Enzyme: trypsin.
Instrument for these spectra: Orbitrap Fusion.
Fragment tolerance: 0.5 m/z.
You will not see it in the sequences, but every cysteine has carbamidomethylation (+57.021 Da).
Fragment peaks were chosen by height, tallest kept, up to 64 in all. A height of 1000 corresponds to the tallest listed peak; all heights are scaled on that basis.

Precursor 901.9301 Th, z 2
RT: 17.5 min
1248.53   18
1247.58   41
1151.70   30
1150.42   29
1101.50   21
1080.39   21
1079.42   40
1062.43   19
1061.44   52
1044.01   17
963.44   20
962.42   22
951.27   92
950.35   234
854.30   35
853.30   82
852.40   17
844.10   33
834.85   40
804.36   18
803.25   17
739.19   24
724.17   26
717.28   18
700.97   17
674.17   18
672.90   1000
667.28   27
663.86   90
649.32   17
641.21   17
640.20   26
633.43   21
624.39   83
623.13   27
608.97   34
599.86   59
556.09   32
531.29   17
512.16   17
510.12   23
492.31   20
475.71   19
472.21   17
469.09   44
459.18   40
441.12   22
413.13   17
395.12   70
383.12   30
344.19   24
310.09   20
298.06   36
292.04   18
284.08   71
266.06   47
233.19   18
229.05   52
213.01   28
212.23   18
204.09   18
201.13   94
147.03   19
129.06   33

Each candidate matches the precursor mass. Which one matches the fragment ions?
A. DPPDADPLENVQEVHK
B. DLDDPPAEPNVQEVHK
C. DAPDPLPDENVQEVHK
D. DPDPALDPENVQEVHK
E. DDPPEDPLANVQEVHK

The answer is DLDDPPAEPNVQEVHK, option B.

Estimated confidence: 0.99
Annotation:
147.03 y1
284.08 y2
383.12 y3
512.16 y4
640.20 y5
739.19 y6
1079.42 y9
1150.42 y10
1247.58 y11
624.39 y11^2
672.90 y12^2
229.05 b2
344.19 b3
459.18 b4
556.09 b5
724.17 b7
129.06 y1-H2O
266.06 y2-H2O
1061.44 y9-H2O
663.86 y12-H2O^2
441.12 b4-H2O
201.13 a2
853.30 b8 or y7
950.35 b9 or y8
1080.39 y9 M+1
1248.53 y11 M+1